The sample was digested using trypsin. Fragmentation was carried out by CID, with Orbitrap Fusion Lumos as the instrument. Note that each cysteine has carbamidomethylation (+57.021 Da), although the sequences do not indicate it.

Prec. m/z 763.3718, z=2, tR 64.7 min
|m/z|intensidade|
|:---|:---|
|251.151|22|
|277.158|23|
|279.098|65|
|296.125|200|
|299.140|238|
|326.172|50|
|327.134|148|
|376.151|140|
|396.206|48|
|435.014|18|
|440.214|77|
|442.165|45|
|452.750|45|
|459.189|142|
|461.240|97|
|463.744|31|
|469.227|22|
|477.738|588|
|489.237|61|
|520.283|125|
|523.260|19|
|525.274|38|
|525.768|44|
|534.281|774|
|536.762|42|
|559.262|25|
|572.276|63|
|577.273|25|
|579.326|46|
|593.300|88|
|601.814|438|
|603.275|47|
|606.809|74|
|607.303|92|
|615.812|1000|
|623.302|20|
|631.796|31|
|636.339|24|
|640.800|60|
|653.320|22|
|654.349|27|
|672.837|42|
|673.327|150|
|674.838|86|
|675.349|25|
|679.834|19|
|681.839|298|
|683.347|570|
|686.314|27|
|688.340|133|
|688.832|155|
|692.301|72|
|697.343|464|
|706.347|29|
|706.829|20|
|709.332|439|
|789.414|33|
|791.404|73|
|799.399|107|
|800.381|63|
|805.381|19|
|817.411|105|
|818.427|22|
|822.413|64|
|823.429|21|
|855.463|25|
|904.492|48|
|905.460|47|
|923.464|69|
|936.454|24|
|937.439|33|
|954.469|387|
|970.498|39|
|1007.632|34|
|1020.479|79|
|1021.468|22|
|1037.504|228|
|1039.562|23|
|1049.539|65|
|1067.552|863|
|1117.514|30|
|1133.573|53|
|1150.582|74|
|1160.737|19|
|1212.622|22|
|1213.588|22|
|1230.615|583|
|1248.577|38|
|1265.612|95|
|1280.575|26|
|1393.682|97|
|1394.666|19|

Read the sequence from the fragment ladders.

Precursor: m/z 763.3718; charge: 2+; neutral mass: 1524.729 Da.

y series | from C-terminus | start H2O + H+ (19.018):
y2 296.125: +277.107 = maybe N + Y; order not shown
y3 459.189: +163.064 = Y
y4 572.276: +113.087 = L/I
y5 709.332: +137.056 = H
y6 822.413: +113.081 = L/I
y7 923.464: +101.051 = T
y8 1037.504: +114.040 = N
y9 1150.582: +113.078 = L/I
y10 1265.612: +115.030 = D
Interval from the last y ion to the full peptide (MH+): 260.12 = maybe L/I + M(+15.99), or P + Y; order not shown

With a proton (1.007) as the starting point, the b ladder from the N-terminus reads:
b? 376.151: +375.144 = a gap (residues unknown)
b? 489.237: +113.086 = L/I
b? 603.275: +114.038 = N
b? 817.411: +214.136 = maybe L/I + T; order not shown
b? 954.469: +137.058 = H
b? 1067.552: +113.083 = L/I
b? 1230.615: +163.063 = Y
b? 1393.682: +163.067 = Y
Subtracting water and the last b ion from MH+: 114.04 = N

Sequence with mass gaps: [gap 260.12]DLNTLHLYYN. Leu and Ile weigh the same, so both are written L.

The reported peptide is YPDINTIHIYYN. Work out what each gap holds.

260.12: YP, 260.116 by calculation
Its calculated mass is 1524.725 Da, and the precursor gives 1524.729.

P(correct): 0.99
Ion assignments: 615.812 is b10^2+; 1067.552 is b9; 534.281 is b9^2+; 477.738 is b8^2+; 1230.615 is b10; 697.343 is b11^2+; 709.332 is y5; 954.469 is b8; 681.839 is y11^2+; 299.140 is internal-YY-28; 1037.504 is y8; 296.125 is y2; 688.832 is b11-17^2+; 673.327 is y11-17^2+; 327.134 is internal-YY; 459.189 is y3; 376.151 is b3; 688.340 is b11-18^2+; 799.399 is b7-18; 817.411 is b7; 461.240 is a4; 1393.682 is b11; 1265.612 is y10; 607.303 is b10-17^2+; 1020.479 is y8-17; 440.214 is internal-PDIN; 606.809 is b10-18^2+; 1150.582 is y9; 692.301 is y5-17; 923.464 is y7; 279.098 is y2-17; 1049.539 is b9-18; 822.413 is y6; 572.276 is y4; 800.381 is b7-17; 489.237 is b4; 1133.573 is y9-17; 326.172 is internal-PDI; 603.275 is b5; 905.460 is y7-18; 442.165 is y3-17; 525.768 is b9-17^2+; 672.837 is y11-18^2+; 525.274 is b9-18^2+; 789.414 is a7; 937.439 is b8-17; 654.349 is internal-PDINTI; 686.314 is b6-18; 577.273 is internal-HIYY; 936.454 is b8-18; 1039.562 is a9; 469.227 is b8-17^2+; 1213.588 is b10-17; 251.151 is internal-IH; 805.381 is y6-17